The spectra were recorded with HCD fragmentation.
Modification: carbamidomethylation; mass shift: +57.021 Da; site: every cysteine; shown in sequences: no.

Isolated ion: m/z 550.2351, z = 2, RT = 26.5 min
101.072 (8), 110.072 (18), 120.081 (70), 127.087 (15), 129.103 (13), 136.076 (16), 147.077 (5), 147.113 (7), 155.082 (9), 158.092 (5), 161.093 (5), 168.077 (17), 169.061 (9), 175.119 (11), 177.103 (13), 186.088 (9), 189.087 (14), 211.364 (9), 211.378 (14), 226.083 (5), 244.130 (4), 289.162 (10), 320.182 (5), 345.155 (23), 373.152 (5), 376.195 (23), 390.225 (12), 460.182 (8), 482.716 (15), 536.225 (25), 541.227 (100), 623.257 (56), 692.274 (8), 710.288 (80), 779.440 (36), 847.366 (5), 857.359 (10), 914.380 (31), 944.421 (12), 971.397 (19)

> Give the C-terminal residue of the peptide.
R, arginine.

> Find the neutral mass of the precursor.
1098.456 Da, from (m/z − 1.00728) × 2.

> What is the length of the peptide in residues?
It has 11 residues.

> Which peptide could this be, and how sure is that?
* QGGFSSCSGGR	0.99

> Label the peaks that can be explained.
* 101.07 = a1
* 120.08 = imm(F)
* 158.09 = a2
* 168.08 = b2-18
* 169.06 = b2-17
* 175.12 = y1
* 186.09 = b2
* 226.08 = b3-17
* 289.16 = y3
* 373.15 = b4-17
* 376.20 = y4
* 460.18 = b5-17
* 536.23 = y5
* 541.23 = precursor-18^2
* 623.26 = y6
* 692.27 = y7-18
* 710.29 = y7
* 857.36 = y8
* 914.38 = y9
* 971.40 = y10

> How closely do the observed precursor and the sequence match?
The calculated m/z is 550.2329, so the error is +4.0 ppm.

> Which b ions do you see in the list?
b2.